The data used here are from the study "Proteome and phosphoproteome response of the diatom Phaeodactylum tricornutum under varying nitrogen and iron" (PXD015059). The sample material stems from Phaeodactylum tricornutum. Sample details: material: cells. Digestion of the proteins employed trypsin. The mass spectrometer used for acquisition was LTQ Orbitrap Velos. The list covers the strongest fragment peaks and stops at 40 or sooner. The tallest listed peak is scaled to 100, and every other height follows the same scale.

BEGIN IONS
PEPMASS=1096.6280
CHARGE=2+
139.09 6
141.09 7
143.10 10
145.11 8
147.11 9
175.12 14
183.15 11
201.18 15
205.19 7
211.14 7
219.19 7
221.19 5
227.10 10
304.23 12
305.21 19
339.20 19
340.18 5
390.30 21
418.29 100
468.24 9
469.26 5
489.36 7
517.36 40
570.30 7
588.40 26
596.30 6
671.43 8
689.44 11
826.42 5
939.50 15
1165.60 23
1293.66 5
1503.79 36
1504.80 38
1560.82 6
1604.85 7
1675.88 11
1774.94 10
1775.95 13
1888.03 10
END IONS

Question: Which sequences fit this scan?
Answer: [iTRAQ8plex]-LVATPIQPEIQQTFFR
Chance of being right: 99%
Competing matches: none

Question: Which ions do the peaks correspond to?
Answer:
175.12  y1
183.15  int PI-CO
211.14  int PI
227.10  int PE
339.20  int PIQ
390.30  a1
418.29  b1
468.24  int IQPE
469.26  y3
489.36  a2
517.36  b2
570.30  y4
588.40  b3
596.30  int PEIQQ
671.43  b4-H2O
689.44  b4
826.42  y6
939.50  y7
1165.60  y9
1293.66  y10
1503.79  y12
1504.80  y12 iso1
1604.85  y13
1675.88  y14
1774.94  y15
1775.95  y15 iso1